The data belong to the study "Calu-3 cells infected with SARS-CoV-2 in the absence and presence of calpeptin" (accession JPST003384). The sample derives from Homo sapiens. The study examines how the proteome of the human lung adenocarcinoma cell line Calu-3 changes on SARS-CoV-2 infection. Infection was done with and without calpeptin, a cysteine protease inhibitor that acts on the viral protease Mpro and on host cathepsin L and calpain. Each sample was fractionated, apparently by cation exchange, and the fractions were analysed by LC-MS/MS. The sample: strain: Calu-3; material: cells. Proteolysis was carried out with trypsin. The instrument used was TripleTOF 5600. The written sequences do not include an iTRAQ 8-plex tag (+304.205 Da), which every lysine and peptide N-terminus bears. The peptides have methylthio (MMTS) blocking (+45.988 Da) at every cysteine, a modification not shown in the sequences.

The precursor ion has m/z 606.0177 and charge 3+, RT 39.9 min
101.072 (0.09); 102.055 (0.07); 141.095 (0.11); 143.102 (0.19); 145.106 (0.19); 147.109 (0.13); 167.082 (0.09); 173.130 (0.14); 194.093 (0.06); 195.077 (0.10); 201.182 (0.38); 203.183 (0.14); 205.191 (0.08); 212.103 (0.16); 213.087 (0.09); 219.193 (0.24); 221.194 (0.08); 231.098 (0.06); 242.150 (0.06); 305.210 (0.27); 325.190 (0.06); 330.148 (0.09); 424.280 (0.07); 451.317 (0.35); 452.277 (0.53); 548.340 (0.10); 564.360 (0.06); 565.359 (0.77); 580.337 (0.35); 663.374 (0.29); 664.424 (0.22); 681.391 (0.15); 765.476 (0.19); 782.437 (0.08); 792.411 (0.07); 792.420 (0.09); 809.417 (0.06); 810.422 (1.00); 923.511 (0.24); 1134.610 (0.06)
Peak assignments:
ion	m/z
Imm-Q	101.072
Imm-E	102.055
TE-H2O internal	213.087
TE internal	231.098
IQ internal	242.150
cleaved tag	305.210
a1	424.280
y1	451.317
b1	452.277
y2-NH3	548.340
y2	565.359
b2	580.337
b3-H2O	663.374
y3	664.424
b3	681.391
y4	765.476
a4	782.437
b4-H2O	792.420
b4	810.422
b5	923.511
b7-H2O	1134.610
Rank 1: FQTEIQTVNK
Confidence in the match: 99%
Mods: only the fixed ones; Chemical formula: C67[13C]14H134N20[15N]2O24; Intensity explained: 68%; Bonds covered: 9 of 9; Residues whose order the peaks leave open: none